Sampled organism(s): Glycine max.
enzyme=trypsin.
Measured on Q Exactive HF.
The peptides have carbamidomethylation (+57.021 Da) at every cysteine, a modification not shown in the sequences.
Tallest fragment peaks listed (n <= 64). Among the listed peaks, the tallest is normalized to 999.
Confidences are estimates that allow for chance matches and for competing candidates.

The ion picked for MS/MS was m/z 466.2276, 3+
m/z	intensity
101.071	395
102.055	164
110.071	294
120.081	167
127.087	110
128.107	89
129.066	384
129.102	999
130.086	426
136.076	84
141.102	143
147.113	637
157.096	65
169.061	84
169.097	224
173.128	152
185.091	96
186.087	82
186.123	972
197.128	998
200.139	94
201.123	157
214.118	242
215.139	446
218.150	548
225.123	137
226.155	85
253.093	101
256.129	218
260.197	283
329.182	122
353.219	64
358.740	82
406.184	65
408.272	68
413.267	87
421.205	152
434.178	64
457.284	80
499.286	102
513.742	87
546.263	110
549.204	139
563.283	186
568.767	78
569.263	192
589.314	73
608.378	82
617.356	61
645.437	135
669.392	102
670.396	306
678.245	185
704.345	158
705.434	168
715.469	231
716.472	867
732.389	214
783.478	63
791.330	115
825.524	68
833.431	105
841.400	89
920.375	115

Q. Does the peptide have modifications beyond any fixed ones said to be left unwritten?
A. Nope.

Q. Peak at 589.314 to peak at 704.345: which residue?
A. The interval measures 115.031 and matches aspartate (D), residue mass 115.027.

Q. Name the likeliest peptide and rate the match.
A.
#1 EIQGQHDELEAK | 0.99

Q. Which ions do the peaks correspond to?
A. y(1) = 147.11; y(2) = 218.15; y(5) = 589.31; y(6) = 704.35; y(7) = 841.40; y(7)^2 = 421.21; y(9)^2 = 513.74; y(1)-H2O = 129.10; y(1)-NH3 = 130.09; y(2)-H2O = 200.14; y(2)-NH3 = 201.12; y(3)-H2O = 329.18; y(10)-H2O^2 = 568.77; y(10)-NH3^2 = 569.26; b(2)-H2O = 225.12; b(7)-NH3 = 791.33; b(8)-NH3 = 920.38; a(1) = 102.06; a(2) = 215.14; imm Q = 101.07; imm H = 110.07

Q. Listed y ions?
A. y1, y2, y5, y6, y7 and y9.